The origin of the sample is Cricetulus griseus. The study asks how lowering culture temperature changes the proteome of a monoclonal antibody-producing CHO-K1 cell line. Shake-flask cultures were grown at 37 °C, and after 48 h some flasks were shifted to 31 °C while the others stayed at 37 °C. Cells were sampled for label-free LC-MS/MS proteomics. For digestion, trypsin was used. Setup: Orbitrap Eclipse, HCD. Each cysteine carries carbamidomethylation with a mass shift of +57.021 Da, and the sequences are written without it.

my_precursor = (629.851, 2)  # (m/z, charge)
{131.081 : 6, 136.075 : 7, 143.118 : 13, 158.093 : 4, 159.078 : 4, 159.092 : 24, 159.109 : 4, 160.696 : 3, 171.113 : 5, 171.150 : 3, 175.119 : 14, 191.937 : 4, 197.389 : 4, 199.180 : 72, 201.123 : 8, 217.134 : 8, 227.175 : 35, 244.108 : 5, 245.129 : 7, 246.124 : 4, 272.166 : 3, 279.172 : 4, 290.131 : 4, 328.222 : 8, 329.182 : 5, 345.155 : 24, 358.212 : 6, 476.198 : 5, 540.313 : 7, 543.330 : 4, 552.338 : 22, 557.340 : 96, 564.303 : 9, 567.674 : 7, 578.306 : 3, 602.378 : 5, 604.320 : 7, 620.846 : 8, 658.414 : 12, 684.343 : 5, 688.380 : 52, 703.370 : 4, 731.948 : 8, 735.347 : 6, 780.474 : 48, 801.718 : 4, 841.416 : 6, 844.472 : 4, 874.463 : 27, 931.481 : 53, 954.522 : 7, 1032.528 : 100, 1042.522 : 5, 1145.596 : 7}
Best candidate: LLTGWMPTAIR
Estimated probability: 99%
Other contenders: -
Modified residues: none; Molecular formula: C58H95N15O14S; Intensity explained: 69%; Bonds covered: 6 of 10; Observed mass: 1257.687 Da
Ions assigned: 131.08: int. TG-CO | 158.09: y1-NH3 | 159.08: int. TG | 159.09: immonium W | 175.12: y1 | 199.18: a2 | 227.18: b2 | 244.11: int. GW | 279.17: y5(2+) | 328.22: b3 | 345.16: int. TGW | 476.20: int. TGWM | 540.31: y5-NH3 | 557.34: y5 | 564.30: y10-H2O(2+) | 620.85: precursor-H2O(2+) | 688.38: y6 | 874.46: y7 | 931.48: y8 | 1032.53: y9